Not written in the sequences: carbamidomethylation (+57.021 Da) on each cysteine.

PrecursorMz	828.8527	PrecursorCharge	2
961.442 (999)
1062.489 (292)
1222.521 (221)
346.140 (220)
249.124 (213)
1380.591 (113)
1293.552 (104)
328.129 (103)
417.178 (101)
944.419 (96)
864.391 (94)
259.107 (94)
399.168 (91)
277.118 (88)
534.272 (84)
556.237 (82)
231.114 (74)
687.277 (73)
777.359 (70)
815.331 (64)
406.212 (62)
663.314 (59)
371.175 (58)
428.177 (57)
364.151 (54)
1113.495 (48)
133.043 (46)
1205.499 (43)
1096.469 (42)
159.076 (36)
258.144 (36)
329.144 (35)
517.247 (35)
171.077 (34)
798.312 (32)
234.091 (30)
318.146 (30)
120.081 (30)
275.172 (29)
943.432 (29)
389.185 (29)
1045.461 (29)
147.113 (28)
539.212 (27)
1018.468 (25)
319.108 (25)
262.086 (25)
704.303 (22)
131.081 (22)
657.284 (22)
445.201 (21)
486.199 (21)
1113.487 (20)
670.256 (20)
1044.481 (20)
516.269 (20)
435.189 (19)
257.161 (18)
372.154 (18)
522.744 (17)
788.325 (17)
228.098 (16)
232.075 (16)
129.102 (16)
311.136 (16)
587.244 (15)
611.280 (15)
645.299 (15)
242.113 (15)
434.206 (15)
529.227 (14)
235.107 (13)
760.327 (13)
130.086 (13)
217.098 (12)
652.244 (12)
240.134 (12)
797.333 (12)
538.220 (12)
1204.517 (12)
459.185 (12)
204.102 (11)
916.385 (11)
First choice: EFSACTPSNEQMQK
ID confidence: 99%
Mods: only the fixed ones
Calculated monoisotopic mass: 1655.6920 Da
Mass error: -0.7 ppm
Share of listed intensity explained: 79%
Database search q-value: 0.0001
Annotated peaks: y1 = 147.113 | y2 = 275.172 | y3 = 406.212 | y4 = 534.272 | y5 = 663.314 | y6 = 777.359 | y7 = 864.391 | y8 = 961.442 | y9 = 1062.489 | y10 = 1222.521 | y11 = 1293.552 | y12 = 1380.591 | b2 = 277.118 | b3 = 364.151 | b4 = 435.189 | y1-H2O = 129.102 | y1-NH3 = 130.086 | y2-H2O = 257.161 | y2-NH3 = 258.144 | y3-NH3 = 389.185 | y4-NH3 = 517.247 | y5-H2O = 645.299 | y6-NH3 = 760.327 | y8-H2O = 943.432 | y8-NH3 = 944.419 | y9-H2O = 1044.481 | y9-NH3 = 1045.461 | y9-H2O^2 = 522.744 | y10-H2O = 1204.517 | y10-NH3 = 1205.499 | b2-H2O = 259.107 | b3-H2O = 346.140 | b4-H2O = 417.178 | a2 = 249.124 | int SA-CO = 131.081 | int SA = 159.076 | int FS-H2O = 217.098 | int AC = 232.075 | int CT-CO = 234.091 | int FS = 235.107 | int CT = 262.086 | int SAC = 319.108 | int NEQ = 372.154 | int PSNE = 428.177 | int SNEQ = 459.185 | int PSNEQ = 556.237 | int PSNEQM = 687.277 | imm(F) = 120.081 | imm(C(cam)) = 133.043

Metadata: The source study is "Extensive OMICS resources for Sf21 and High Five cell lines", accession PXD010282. The study covers Spodoptera frugiperda and Trichoplusia ni. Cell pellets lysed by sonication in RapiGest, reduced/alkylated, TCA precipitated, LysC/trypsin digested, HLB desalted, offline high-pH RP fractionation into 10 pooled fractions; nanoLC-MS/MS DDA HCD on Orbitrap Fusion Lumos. Sample conditions: strain: High Five; material: cells; extract: tryptic peptides, high pH reversed-phase prefractionated; method: MaxQuant Andromeda peak list, HCD FTMS. Digested with trypsin. The software merged each recognised isotope cluster into one peak at charge 1.